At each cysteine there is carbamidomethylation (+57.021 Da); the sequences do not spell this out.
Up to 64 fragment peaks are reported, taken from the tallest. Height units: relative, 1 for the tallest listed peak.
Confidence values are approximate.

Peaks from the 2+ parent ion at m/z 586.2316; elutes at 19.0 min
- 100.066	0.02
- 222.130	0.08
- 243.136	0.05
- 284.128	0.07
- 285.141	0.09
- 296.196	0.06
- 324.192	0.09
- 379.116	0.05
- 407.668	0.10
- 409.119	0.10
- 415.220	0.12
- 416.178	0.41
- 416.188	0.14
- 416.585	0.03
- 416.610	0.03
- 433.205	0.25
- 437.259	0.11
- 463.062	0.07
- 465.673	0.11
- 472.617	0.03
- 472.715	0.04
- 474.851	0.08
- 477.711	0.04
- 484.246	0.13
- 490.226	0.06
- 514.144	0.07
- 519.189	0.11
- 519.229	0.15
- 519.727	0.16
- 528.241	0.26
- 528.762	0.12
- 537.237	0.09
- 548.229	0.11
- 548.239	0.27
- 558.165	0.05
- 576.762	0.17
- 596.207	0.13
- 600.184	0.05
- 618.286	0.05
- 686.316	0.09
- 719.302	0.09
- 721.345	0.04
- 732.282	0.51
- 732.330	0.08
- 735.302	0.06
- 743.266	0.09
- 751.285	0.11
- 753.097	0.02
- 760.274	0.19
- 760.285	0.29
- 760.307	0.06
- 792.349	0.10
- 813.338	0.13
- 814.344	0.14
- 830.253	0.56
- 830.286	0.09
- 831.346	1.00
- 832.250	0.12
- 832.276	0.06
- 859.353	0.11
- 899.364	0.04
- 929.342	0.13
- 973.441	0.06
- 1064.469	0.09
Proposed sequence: ELVS[Phospho]DDEER
Confidence: 99%
PTMs: phosphorylation on S4
Share of listed intensity explained: 39%
Bonds covered: 4 of 8
Protein's organism: Homo sapiens
Stretches of unproven order: E1-L2, S4-D5, E7-R9
Explained peaks:
- 100.066	0.02 [unknown]
- 222.130	0.08 [unknown]
- 243.136	0.05 [b2]
- 284.128	0.07 [unknown]
- 285.141	0.09 [unknown]
- 296.196	0.06 [unknown]
- 324.192	0.09 [b3-H2O]
- 379.116	0.05 [unknown]
- 407.668	0.10 [unknown]
- 409.119	0.10 [unknown]
- 415.220	0.12 [unknown]
- 416.178	0.41 [y3-NH3]
- 416.188	0.14 [unknown]
- 416.585	0.03 [unknown]
- 416.610	0.03 [unknown]
- 433.205	0.25 [y3]
- 437.259	0.11 [unknown]
- 463.062	0.07 [unknown]
- 465.673	0.11 [unknown]
- 472.617	0.03 [unknown]
- 472.715	0.04 [y8-H3PO4 2+]
- 474.851	0.08 [unknown]
- 477.711	0.04 [unknown]
- 484.246	0.13 [unknown]
- 490.226	0.06 [unknown]
- 514.144	0.07 [unknown]
- 519.189	0.11 [unknown]
- 519.229	0.15 [unknown]
- 519.727	0.16 [unknown]
- 528.241	0.26 [unknown]
- 528.762	0.12 [unknown]
- 537.237	0.09 [parent-H3PO4 2+]
- 548.229	0.11 [y4]
- 548.239	0.27 [unknown]
- 558.165	0.05 [unknown]
- 576.762	0.17 [unknown]
- 596.207	0.13 [unknown]
- 600.184	0.05 [unknown]
- 618.286	0.05 [unknown]
- 686.316	0.09 [unknown]
- 719.302	0.09 [unknown]
- 721.345	0.04 [unknown]
- 732.282	0.51 [y6-H3PO4]
- 732.330	0.08 [unknown]
- 735.302	0.06 [unknown]
- 743.266	0.09 [unknown]
- 751.285	0.11 [unknown]
- 753.097	0.02 [unknown]
- 760.274	0.19 [unknown]
- 760.285	0.29 [unknown]
- 760.307	0.06 [unknown]
- 792.349	0.10 [unknown]
- 813.338	0.13 [unknown]
- 814.344	0.14 [unknown]
- 830.253	0.56 [y6]
- 830.286	0.09 [unknown]
- 831.346	1.00 [y7-H3PO4]
- 832.250	0.12 [unknown]
- 832.276	0.06 [unknown]
- 859.353	0.11 [unknown]
- 899.364	0.04 [b8-H3PO4]
- 929.342	0.13 [y7]
- 973.441	0.06 [unknown]
- 1064.469	0.09 [unknown]

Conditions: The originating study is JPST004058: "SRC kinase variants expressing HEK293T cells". The sample originates from Homo sapiens. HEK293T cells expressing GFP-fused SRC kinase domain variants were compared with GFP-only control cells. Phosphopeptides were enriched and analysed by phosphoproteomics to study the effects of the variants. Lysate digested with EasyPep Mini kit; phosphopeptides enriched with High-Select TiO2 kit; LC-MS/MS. Recorded for this sample: strain: HEK293T; material: cell lysate; extract: TiO2 phosphopeptide enrichment. The peptides result from digestion with trypsin.